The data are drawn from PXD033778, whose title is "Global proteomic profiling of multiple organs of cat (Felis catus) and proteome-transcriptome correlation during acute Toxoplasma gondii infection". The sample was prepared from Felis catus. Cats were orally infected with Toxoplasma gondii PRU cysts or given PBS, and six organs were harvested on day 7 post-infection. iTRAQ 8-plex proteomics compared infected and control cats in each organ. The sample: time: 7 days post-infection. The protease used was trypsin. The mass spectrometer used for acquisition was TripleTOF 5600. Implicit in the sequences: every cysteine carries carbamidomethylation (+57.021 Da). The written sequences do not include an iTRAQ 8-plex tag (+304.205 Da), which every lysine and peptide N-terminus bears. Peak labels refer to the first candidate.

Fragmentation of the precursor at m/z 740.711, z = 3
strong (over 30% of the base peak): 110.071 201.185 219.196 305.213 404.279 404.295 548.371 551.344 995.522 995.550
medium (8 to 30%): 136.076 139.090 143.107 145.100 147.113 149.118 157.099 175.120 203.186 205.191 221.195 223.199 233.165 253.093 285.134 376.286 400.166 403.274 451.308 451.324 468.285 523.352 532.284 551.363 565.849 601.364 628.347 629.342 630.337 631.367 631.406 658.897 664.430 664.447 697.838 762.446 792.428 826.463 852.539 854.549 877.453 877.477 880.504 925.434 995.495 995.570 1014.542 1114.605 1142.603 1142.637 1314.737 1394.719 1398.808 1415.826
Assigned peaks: immonium H at 110.071, whole tag at 305.213, a1 at 376.286, b1 at 404.279, y1 at 451.324, a2 at 523.352, y2 at 548.371, b2 at 551.344, b3 at 664.430, b9(2+) at 697.838, y4-CH4SO at 762.446, y4 at 826.463, y5-CH4SO at 877.477, b5 at 880.504, b6 at 995.522, a7 at 1114.605, b7 at 1142.603
Best candidate: VFITDDFHDM[Oxidation]MPK (55%) or VFITDDFHDMM[Oxidation]PK (45%)
The peaks do not settle the modification site.
Species: Felis catus | Measured neutral mass: 2219.111 Da